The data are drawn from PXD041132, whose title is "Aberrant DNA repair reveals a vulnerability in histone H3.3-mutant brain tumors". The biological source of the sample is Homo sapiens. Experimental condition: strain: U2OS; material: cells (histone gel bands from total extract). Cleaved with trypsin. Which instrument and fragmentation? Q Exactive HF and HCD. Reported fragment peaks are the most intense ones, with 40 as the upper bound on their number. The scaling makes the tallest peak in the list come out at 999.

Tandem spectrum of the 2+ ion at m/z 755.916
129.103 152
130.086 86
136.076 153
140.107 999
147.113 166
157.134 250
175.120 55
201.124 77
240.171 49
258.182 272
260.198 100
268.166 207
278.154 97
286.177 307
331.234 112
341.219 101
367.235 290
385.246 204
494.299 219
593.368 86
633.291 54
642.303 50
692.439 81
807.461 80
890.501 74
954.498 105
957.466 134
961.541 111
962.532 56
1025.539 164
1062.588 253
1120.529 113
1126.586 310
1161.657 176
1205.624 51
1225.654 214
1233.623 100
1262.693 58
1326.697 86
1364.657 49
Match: K[+56.0262]TVTAM[+15.9949]DVVYALK [85%]; or other [15%]
Modifications: propionylation on K1 and oxidation on M6
Calculated monoisotopic mass: 1509.8113 Da
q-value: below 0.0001
Protein match: Histone H4 (H4C1, P62805)
Organism: Homo sapiens
Observed mass: 1509.817 Da
Annotation:
129.103,y1-H2O
130.086,y1-NH3
136.076,imm(Y)
147.113,y1
157.134,a1
201.124,int(TV)
258.182,a2
260.198,y2
268.166,b2-H2O
286.177,b2
331.234,y3
367.235,b3-H2O
385.246,b3
494.299,y4
593.368,y5
692.439,y6
807.461,y7
890.501,y8-CH4SO
954.498,y8
961.541,y9-CH4SO
1025.539,y9
1062.588,y10-CH4SO
1126.586,y10
1161.657,y11-CH4SO
1225.654,y11
1233.623,b11-H2O
1326.697,y12